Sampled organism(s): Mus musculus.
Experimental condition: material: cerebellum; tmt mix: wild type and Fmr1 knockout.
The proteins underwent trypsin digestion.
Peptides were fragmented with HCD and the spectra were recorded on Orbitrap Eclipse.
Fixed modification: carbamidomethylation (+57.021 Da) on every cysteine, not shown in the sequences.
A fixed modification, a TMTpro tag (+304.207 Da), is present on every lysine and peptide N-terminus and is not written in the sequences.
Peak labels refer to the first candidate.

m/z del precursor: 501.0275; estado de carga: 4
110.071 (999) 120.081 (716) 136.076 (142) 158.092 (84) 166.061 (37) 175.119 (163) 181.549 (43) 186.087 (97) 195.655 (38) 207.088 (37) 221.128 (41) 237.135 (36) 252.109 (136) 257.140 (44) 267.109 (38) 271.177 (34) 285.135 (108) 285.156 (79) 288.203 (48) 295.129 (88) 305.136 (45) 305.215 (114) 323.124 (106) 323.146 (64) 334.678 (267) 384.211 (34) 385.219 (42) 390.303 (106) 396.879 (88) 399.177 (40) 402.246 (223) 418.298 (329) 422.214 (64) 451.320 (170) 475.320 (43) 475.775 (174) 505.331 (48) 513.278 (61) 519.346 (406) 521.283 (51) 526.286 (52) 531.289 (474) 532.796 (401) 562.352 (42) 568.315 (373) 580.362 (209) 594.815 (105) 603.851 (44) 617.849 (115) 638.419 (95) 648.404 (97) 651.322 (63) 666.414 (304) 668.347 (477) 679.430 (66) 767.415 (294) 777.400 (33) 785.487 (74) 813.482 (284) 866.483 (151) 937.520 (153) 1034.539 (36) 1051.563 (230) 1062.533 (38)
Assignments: 175.119 is y1, 288.203 is y2, 402.246 is y3, 531.289 is y4, 668.347 is y5, 334.678 is y5^2, 767.415 is y6, 384.211 is y6^2, 866.483 is y7, 937.520 is y8, 1051.563 is y9, 526.286 is y9^2, 594.815 is y10^2, 396.879 is y10^3, 418.298 is b1, 519.346 is b2, 666.414 is b3, 813.482 is b4, 475.775 is b5^2, 532.796 is b6^2, 568.315 is b7^2, 617.849 is b8^2, 158.092 is y1-NH3, 271.177 is y2-NH3, 385.219 is y3-NH3, 513.278 is y4-H2O, 257.140 is y4-H2O^2, 651.322 is y5-NH3, 1034.539 is y9-NH3, 648.404 is b3-H2O, 390.303 is a1, 638.419 is a3, 785.487 is a4, 186.087 is int(NA), 237.135 is int(VH), 252.109 is int(HN), 267.109 is int(HE), 285.135 is int(FH), 285.156 is int(NAV), 323.146 is int(HNA), 399.177 is int(FHN), 422.214 is int(HNAV), 110.071 is Imm-H, 120.081 is Imm-F, 305.215 is intact tag
Proposed peptide: ITFFHNAVVHENLR, probability 90%
Mods: only the fixed ones
Calculated mass: 2000.0917 Da
Mass error: -5.4 ppm
Explained intensity: 86%
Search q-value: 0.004
Species: Mus musculus